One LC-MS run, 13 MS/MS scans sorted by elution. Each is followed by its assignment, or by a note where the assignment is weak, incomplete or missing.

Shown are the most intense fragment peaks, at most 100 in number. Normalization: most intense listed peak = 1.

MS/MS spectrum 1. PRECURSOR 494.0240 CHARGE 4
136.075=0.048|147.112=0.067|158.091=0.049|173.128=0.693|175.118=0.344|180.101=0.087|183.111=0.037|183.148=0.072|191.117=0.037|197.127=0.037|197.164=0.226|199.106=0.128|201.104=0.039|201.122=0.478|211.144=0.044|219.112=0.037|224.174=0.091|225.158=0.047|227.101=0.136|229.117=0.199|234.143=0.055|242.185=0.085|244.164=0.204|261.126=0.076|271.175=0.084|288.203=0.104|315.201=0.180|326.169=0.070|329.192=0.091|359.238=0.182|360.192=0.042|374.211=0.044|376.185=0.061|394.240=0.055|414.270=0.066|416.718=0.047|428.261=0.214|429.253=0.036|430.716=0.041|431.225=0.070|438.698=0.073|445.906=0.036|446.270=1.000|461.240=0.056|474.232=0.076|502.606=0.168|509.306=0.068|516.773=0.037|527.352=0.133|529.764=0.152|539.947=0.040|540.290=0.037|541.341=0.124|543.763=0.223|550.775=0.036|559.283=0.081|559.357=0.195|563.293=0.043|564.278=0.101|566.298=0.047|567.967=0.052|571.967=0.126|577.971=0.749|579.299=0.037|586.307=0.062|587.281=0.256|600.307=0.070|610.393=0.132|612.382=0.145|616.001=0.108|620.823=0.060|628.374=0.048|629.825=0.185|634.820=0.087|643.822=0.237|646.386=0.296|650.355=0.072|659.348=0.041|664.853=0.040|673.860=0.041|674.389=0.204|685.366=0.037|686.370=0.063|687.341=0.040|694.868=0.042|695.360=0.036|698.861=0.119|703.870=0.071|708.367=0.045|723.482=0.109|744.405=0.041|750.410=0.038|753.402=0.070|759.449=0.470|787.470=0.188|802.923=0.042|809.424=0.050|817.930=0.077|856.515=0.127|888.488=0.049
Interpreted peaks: none made
Sequence: unassigned

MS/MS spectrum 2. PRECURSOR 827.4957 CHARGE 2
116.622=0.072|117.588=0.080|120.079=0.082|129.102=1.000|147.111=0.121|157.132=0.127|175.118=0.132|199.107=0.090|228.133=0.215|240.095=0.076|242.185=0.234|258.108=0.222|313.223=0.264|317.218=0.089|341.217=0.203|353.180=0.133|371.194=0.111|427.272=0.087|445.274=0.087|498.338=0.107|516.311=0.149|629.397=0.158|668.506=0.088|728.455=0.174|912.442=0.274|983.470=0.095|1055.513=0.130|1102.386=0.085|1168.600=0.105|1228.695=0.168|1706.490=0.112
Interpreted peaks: 129.102 [y1-H2O]; 313.223 [b3]; 242.185 [b2]; 728.455 [y7]; 1228.695 [y12]; 629.397 [y6]; 516.311 [y5]; 147.111 [y1]; 317.218 [y3]; 445.274 [y4]
Sequence: IKAIN(deam)GNTIVLAQGLK
Match confidence: 0.75
Runners-up: IKAINGN(deam)TIVLAQGLK [0.15]

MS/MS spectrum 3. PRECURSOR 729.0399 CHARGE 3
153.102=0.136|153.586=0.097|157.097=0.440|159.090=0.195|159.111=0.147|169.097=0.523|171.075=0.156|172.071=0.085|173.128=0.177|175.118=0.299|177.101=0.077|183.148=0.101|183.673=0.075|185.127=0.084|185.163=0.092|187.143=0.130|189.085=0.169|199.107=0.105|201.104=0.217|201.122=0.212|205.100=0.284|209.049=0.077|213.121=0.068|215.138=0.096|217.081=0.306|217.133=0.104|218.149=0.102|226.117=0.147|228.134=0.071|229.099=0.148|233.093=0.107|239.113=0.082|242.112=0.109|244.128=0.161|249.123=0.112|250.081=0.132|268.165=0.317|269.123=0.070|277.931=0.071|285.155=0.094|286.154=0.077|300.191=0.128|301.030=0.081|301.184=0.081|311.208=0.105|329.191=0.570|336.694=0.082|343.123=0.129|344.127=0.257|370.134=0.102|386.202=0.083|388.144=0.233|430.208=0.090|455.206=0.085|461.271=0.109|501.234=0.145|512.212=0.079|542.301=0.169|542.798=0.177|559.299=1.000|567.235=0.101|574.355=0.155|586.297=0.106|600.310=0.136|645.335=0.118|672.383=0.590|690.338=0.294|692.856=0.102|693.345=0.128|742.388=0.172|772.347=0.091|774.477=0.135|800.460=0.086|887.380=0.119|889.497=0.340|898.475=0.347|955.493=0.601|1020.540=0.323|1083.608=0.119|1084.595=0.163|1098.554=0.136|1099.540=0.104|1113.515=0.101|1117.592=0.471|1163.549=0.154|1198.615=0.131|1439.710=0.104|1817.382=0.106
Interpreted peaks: 955.493 [y9]; 672.383 [y6]; 329.191 [y3]; 898.475 [y8]; 217.081 [b2]; 175.118 [y1]; 388.144 [b4]; 159.090 [immonium W]; 542.798 [y10++ isotope]; 742.388 [y13++]; 189.085 [a2]; 542.301 [y10++]; 501.234 [b5]; 1198.615 [y11]; 300.191 [internal-TVV]; 1083.608 [y10]; 692.856 [y12++]; 370.134 [b4-H2O]; 285.155 [internal-GNI]; 430.208 [internal-WDK]; 386.202 [internal-GNIT]; 336.694 [y6++]
Sequence: TDGNITVVWDKGPEPFVPGR as its M+1 isotope
Match confidence: 0.99
Runners-up: none in contention

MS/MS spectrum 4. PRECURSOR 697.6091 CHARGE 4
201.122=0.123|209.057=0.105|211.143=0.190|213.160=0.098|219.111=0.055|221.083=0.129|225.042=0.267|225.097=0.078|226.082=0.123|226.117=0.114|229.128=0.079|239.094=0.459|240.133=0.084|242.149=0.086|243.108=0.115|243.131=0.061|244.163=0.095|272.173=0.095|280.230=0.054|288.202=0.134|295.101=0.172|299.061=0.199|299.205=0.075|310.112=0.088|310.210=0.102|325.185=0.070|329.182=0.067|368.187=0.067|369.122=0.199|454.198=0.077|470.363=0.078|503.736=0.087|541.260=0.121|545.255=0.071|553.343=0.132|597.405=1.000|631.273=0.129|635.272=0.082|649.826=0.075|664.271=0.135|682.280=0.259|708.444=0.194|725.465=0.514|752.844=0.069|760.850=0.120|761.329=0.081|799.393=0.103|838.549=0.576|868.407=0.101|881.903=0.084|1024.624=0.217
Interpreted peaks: 597.405 [y5]; 838.549 [y7]; 725.465 [y6]; 682.280 [b6]; 1024.624 [y8]; 708.444 [y6-NH3]; 211.143 [internal-PL]; 664.271 [b6-H2O]; 288.202 [y2]; 631.273 [b13-H2O++]; 201.122 [internal-VT]; 541.260 [internal-PGAVTN(deam)]; 760.850 [b15++]; 243.108 [internal-QN]; 226.117 [internal-QP]; 310.210 [internal-PLV]; 213.160 [internal-LV]; 310.112 [internal-DGH]; 503.736 [b10++]; 242.149 [internal-LQ]; 881.903 [b17++]; 240.133 [b2-H2O]; 761.329 [b7-H2O]; 454.198 [b9++]; 299.205 [y5++]; 545.255 [b11-H2O++]; 325.185 [internal-PGAV]; 329.182 [internal-GAVT]
Sequence: EKDGHDPGAVTN(deam)GLQNQWIQPLVIR as its M+1 isotope
Match confidence: 0.85
Runners-up: none in contention

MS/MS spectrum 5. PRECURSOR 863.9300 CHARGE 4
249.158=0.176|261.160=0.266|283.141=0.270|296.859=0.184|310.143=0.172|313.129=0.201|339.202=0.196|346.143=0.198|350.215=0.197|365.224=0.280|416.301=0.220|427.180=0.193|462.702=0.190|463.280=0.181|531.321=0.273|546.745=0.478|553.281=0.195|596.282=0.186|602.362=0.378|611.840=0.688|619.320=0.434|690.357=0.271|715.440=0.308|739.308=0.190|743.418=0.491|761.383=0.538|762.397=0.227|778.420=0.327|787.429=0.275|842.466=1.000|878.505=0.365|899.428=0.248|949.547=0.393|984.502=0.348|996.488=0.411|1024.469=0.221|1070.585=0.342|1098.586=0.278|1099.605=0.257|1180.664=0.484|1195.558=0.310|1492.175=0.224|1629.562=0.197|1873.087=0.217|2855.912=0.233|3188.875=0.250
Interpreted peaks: 546.745 [b11-H2O++]; 949.547 [y8]; 602.362 [y5]; 878.505 [y7]; 984.502 [y27+++]; 1195.558 [b22++]; 715.440 [y6]; 531.321 [y4]; 416.301 [y3]; 427.180 [b8++]; 462.702 [b9++]; 596.282 [b12-H2O++]
Sequence: AYHEHGASAVSVLTDKEFFQGDLAYLADIKR as its M+1 isotope
Match confidence: 0.70
Runners-up: AYHEHGASAVSVLTDKEFFQ(deam)GDLAYLADIKR [0.15]

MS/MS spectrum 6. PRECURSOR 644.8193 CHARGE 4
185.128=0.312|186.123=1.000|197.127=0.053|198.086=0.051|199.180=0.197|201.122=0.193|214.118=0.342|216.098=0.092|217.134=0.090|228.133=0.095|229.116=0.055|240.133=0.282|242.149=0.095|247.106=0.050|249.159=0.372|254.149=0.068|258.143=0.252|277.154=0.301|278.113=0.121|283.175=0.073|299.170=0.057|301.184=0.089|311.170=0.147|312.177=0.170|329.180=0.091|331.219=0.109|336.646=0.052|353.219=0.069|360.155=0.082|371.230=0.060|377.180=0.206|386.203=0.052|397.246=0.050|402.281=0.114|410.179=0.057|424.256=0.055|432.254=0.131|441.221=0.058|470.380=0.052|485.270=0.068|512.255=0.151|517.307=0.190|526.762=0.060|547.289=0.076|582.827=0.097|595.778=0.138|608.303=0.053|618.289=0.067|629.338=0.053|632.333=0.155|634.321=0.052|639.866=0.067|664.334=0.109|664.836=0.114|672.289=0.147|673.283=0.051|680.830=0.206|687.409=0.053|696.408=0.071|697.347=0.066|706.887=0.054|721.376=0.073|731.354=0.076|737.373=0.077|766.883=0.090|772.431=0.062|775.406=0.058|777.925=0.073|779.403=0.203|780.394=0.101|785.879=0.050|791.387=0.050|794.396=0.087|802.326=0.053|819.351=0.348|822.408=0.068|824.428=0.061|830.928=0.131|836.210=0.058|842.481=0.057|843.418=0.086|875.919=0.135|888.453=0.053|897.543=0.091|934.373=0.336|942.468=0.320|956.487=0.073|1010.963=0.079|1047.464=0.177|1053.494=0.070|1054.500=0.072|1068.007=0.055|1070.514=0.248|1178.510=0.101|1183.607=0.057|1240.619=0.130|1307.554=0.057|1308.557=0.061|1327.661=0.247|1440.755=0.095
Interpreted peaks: 819.351 [y6]; 934.373 [y7]; 185.128 [b2]; 240.133 [internal-GSL-H2O]; 258.143 [internal-GSL]; 1047.464 [y8]; 312.177 [y2]; 512.255 [y4]; 311.170 [b4-H2O]; 672.289 [y5]; 1178.510 [y9]; 242.149 [b3]; 228.133 [internal-IGG]; 216.098 [internal-AGS]; 329.180 [b4]; 301.184 [a4]; 360.155 [internal-MLD]; 1010.963 [y17++]; 353.219 [internal-IKE-H2O]; 1308.557 [y10 isotope]; 371.230 [internal-IKE]; 441.221 [y3]; 410.179 [y6++]; 1307.554 [y10]; 424.256 [b5-H2O]; 802.326 [y6-NH3]; 336.646 [y5++]; 198.086 [internal-AGS-H2O]
Sequence: IAGSLIGGIKETQEMLDFC(cam)AEHR as its M+1 isotope
Match confidence: 0.99
Runners-up: none in contention

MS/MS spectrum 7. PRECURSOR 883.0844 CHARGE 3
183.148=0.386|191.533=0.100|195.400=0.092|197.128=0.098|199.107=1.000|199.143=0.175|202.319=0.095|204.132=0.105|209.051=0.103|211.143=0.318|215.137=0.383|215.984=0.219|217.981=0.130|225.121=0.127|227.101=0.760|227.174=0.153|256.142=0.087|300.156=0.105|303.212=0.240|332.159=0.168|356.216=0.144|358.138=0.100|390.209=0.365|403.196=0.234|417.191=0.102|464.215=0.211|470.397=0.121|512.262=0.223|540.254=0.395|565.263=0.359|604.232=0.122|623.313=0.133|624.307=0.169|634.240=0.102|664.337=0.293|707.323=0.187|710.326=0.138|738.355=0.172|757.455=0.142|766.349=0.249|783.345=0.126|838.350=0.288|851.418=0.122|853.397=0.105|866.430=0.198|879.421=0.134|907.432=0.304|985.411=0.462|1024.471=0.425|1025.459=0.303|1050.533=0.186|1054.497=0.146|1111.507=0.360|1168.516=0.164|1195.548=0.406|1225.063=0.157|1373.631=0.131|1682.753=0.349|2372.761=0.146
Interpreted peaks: 1111.507 [y20++]; 565.263 [y5]; 1682.753 [y15]; 907.432 [y8]; 664.337 [y6]; 464.215 [y4]; 199.143 [b2]; 1054.497 [y9]; 417.191 [y7-NH3++]
Sequence: VVPEPAYAHPLESSDFGWVTGMEK as its M+1 isotope
Match confidence: 0.90
Runners-up: none in contention

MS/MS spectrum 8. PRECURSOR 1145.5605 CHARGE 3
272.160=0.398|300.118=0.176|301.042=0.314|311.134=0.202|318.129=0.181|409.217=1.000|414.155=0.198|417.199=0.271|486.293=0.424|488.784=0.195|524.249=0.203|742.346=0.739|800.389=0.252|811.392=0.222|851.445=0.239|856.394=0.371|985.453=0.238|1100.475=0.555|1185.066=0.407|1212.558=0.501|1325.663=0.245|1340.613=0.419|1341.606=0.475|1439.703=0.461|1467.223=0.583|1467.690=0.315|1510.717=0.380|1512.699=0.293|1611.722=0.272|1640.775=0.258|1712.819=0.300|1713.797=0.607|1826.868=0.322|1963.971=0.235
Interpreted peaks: 409.217 [y3]; 742.346 [y6]; 1467.223 [y28++]; 1212.558 [y10]; 1341.606 [y11 isotope]; 1439.703 [y12]; 1340.613 [y11]; 272.160 [b3]; 1510.717 [y13]; 856.394 [y7]; 1712.819 [y15]; 985.453 [y8]; 524.249 [y4]; 318.129 [internal-SET]; 300.118 [internal-SET-H2O]
Sequence: IASETGGSAGLQQ(deam)AVTHLTTAVQLNENFADAYR
Match confidence: 0.20
Runners-up: IASETGGSAGLQ(deam)QAVTHLTTAVQLNENFADAYR [0.20]

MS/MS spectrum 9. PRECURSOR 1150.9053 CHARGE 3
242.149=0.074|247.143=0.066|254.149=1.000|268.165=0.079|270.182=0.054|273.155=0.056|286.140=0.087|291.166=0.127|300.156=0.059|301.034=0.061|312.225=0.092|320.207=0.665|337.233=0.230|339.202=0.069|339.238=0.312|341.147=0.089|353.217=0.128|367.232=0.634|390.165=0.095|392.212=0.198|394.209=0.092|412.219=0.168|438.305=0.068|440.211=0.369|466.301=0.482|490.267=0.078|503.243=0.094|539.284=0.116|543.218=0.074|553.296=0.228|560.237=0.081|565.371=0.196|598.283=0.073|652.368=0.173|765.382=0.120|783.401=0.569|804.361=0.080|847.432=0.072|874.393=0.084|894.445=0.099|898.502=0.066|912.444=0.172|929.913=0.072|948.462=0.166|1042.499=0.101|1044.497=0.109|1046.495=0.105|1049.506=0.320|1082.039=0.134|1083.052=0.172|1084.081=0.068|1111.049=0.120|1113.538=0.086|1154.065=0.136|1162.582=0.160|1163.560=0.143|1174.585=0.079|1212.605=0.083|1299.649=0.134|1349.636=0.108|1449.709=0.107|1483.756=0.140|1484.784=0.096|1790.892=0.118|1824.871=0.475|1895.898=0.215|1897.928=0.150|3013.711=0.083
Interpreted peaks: 254.149 [internal-PGV]; 367.232 [internal-PGVI]; 783.401 [y7]; 466.301 [internal-PGVIV]; 1824.871 [y16]; 440.211 [b5]; 1049.506 [y9]; 553.296 [b6]; 1895.898 [y17]; 392.212 [y4]; 565.371 [internal-PGVIVV]; 652.368 [b7]; 912.444 [y8]; 412.219 [a5]; 948.462 [y17++]; 1162.582 [y10]; 1483.756 [y13]; 1154.065 [y22++]; 1299.649 [y11]; 1082.039 [y20++]; 291.166 [y3]; 765.382 [y7-H2O]; 539.284 [y5]; 1349.636 [y25++]; 894.445 [y8-H2O]; 312.225 [internal-VIV]; 341.147 [b4]; 268.165 [internal-PGI]; 242.149 [internal-GIA]; 339.202 [internal-PGIA]; 898.502 [b9]; 300.156 [internal-DLA]; 273.155 [y3-H2O]; 270.182 [internal-GVI]
Sequence: GEPGVIVVFEDSGPGIAPEDLAHIHEPFFTSGK as its M+2 isotope
Match confidence: 0.99
Runners-up: none in contention

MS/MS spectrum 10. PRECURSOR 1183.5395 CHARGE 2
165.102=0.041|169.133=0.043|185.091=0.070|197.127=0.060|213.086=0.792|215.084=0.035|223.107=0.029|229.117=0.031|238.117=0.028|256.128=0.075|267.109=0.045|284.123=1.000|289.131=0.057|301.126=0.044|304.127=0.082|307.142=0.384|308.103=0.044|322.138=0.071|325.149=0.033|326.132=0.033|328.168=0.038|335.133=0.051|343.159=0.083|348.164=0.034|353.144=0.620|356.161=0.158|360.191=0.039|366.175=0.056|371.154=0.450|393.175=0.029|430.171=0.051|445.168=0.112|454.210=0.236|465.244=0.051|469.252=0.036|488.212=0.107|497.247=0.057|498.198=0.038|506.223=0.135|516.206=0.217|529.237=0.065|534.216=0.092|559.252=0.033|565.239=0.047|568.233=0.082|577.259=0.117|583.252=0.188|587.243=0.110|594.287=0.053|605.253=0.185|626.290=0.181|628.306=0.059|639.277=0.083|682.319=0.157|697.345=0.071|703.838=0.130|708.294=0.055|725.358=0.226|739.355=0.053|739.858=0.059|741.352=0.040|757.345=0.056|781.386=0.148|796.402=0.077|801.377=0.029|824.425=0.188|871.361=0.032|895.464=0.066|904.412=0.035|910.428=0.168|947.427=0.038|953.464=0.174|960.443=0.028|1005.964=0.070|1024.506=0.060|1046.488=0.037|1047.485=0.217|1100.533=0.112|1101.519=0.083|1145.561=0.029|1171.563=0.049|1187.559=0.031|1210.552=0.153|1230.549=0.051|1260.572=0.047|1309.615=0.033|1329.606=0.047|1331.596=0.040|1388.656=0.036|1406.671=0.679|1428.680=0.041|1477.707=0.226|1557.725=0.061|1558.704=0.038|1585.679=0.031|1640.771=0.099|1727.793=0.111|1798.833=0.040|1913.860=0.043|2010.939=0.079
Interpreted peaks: 284.123 [internal-PDA]; 1406.671 [y11]; 371.154 [internal-PDAS]; 307.142 [y2]; 454.210 [y3]; 725.358 [internal-PVYHEV]; 1477.707 [y12]; 1047.485 [y8]; 583.252 [y4]; 605.253 [internal-PDASYA]; 626.290 [internal-PVYHE]; 910.428 [y7]; 356.161 [b3]; 682.319 [y5]; 1210.552 [y9]; 781.386 [y6]; 703.838 [y11++]; 1727.793 [y14]; 1640.771 [y13]; 534.216 [internal-PDASY]; 639.277 [b6]; 304.127 [internal-ASY-H2O]; 322.138 [internal-ASY]; 1005.964 [y17++]; 529.237 [internal-VYHE]; 739.858 [y12++ isotope]; 289.131 [y2-H2O]; 497.247 [internal-PVYH]; 366.175 [internal-HEV]; 708.294 [b7-H2O]; 739.355 [y12++]; 465.244 [internal-HEVV]; 430.171 [internal-YHE]; 565.239 [y4-H2O]; 1913.860 [y16]; 1798.833 [y15]; 360.191 [internal-PVY]; 328.168 [a3]; 1388.656 [y11-H2O]; 215.084 [a2]; 348.164 [internal-HEV-H2O]; 1309.615 [y10]; 871.361 [b8-H2O]; 1585.679 [b14]; 393.175 [internal-ASYA]
Sequence: C(pyrocam)VIPDASYAPVYHEVVEFC(cam)K
Match confidence: 0.70
Runners-up: none in contention

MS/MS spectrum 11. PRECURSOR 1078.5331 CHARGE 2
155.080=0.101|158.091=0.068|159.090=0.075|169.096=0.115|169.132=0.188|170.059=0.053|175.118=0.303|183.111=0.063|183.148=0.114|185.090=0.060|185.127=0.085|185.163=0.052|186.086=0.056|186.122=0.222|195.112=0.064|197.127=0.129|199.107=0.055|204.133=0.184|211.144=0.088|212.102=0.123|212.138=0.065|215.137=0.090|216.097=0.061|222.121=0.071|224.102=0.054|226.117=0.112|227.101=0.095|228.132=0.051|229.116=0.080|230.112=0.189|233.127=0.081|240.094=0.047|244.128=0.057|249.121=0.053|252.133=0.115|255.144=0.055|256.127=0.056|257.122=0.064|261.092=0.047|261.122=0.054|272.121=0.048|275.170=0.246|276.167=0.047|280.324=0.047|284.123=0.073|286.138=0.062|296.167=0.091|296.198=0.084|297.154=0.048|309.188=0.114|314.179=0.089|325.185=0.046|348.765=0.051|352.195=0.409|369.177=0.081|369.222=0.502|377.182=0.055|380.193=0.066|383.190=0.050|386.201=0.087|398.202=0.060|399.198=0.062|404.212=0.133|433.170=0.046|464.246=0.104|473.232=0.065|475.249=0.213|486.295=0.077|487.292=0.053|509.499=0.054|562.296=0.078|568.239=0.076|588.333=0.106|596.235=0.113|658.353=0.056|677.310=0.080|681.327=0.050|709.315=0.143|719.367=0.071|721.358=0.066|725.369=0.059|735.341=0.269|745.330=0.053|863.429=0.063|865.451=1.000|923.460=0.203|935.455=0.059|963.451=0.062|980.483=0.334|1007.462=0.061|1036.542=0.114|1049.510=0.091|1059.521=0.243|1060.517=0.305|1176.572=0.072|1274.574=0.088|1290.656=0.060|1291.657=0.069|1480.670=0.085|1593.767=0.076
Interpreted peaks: 275.170 [y3]; 186.122 [b2]; 475.249 [y5]; 923.460 [y9]; 204.133 [y2]; 404.212 [y4]; 169.096 [b2-NH3]; 1036.542 [y10]; 588.333 [y6]; 296.167 [b3-H2O]; 1049.510 [y19++]; 314.179 [b3]; 386.201 [y4-H2O]; 1480.670 [y14]; 562.296 [b5]; 1593.767 [y15]; 719.367 [y7]; 398.202 [b4-NH3]; 658.353 [b6-NH3]; 377.182 [internal-QTF]; 297.154 [b3-NH3]; 272.121 [internal-AEA]
Sequence: GKQTFIDDDVLGFMLAEAGK as its M+1 isotope
Match confidence: 0.99
Runners-up: none in contention

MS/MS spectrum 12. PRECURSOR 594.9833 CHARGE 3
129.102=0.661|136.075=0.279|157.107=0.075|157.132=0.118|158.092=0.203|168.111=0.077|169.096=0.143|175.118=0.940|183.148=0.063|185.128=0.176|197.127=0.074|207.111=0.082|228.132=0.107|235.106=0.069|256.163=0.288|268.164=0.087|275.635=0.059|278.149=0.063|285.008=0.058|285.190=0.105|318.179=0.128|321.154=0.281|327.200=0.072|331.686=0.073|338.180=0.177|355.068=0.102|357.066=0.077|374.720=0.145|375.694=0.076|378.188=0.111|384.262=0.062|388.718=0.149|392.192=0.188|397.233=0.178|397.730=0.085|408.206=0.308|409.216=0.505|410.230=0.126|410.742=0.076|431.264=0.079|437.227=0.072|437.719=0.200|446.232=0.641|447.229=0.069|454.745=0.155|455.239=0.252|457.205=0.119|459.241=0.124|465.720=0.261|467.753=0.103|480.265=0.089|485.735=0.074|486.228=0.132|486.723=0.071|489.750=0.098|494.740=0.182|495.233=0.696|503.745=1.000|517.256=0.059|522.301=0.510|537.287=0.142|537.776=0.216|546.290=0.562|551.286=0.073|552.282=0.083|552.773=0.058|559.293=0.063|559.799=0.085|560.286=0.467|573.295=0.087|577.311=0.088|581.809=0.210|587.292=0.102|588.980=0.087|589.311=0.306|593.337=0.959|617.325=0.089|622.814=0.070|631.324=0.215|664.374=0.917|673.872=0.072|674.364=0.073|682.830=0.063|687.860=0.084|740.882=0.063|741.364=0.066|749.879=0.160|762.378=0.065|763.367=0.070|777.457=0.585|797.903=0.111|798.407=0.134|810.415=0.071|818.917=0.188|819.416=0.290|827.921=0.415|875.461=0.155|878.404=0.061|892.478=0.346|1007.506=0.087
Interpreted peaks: none made
Sequence: no confident match

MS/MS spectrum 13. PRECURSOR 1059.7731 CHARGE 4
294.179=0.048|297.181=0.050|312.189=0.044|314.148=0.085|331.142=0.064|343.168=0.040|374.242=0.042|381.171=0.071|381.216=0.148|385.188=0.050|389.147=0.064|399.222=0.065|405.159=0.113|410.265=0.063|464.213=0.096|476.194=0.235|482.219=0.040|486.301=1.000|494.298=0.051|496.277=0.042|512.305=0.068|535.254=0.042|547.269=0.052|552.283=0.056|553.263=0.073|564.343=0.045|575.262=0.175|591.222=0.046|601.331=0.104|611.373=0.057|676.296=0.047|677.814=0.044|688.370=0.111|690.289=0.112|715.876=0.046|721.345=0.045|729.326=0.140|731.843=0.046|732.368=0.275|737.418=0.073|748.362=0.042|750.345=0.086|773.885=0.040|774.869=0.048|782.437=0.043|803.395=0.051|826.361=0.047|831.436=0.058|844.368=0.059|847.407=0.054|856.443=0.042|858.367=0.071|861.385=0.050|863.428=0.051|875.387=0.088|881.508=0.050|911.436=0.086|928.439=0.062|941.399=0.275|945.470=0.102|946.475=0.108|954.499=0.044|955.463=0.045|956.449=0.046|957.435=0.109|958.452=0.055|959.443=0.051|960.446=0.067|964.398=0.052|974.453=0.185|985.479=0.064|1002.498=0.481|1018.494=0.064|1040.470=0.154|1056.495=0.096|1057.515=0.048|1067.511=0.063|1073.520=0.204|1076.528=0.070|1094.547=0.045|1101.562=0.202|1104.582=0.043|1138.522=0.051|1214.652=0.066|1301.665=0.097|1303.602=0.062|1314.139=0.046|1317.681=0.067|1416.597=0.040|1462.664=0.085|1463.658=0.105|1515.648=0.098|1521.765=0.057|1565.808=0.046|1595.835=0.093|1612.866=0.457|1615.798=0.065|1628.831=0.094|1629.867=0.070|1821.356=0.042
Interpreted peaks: 1040.470 [y9]; 774.869 [y14++]; 1565.808 [y27++]; 677.814 [y12++]
Sequence: QQVMRDMESLIHHFIIFTQGFKPPKGETYC(cam)ATEAPK as its M+1 isotope
Match confidence: 0.60
Runners-up: none in contention

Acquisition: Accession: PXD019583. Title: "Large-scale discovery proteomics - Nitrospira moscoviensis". Origin (species): Nitrospira moscoviensis. The sample: run type: fraction series; strain: M-1; genome: NZ_CP011801.1; material: cells; medium: NOB mineral salts medium with nitrite; setting: membrane bioreactor, steady state; extract: soluble protein fraction, high pH reversed-phase fractionated; fraction: high pH fraction 6. Enzyme used for proteolysis: trypsin. The data come from Q Exactive.